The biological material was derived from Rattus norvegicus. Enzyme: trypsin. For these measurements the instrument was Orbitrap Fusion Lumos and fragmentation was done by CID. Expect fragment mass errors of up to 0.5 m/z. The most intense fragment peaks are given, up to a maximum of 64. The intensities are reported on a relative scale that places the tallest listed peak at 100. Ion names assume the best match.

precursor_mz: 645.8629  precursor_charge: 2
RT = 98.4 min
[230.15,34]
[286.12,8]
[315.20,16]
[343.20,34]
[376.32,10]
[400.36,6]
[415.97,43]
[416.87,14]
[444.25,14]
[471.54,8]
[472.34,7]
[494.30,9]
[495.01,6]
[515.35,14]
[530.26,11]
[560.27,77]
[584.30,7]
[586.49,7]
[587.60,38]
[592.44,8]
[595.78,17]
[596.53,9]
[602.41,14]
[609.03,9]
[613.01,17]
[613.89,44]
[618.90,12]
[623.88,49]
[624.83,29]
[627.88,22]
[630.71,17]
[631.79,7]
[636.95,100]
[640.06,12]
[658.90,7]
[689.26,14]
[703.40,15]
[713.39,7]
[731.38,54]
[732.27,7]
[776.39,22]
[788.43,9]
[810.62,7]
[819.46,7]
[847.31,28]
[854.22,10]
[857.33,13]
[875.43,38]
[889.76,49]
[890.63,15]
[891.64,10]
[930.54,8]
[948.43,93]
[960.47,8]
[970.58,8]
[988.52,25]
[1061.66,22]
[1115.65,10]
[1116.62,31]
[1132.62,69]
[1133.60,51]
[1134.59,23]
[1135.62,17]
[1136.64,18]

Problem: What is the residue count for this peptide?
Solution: Its length is 10 residues.

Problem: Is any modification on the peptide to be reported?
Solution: Yes (a TMT 6/10/11-plex tag on the N-terminus).

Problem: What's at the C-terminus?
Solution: R (arginine).

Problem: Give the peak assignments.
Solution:
y5: 560.27
y6 +E: 689.26
y7 +S: 776.39
y8 +A: 847.31
y9 +T: 948.43
b1 +[+229.1629]-L: 343.20
b2 +T: 444.25
b3 +A: 515.35
b4 +S: 602.41
b5 +E: 731.38
b6 +G: 788.43
b7 +S: 875.43
b8 +L: 988.52
b9 +Q: 1116.62
y2-NH3: 286.12
y9-H2O: 930.54
b4-H2O: 584.30
b5-H2O: 713.39
b7-H2O: 857.33
b8-H2O: 970.58
a1: 315.20
a5: 703.40
a8: 960.47
parent-H2O++: 636.95
b5 isotope: 732.27

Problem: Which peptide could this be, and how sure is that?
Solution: [+229.1629]-LTASEGSLQR - 0.99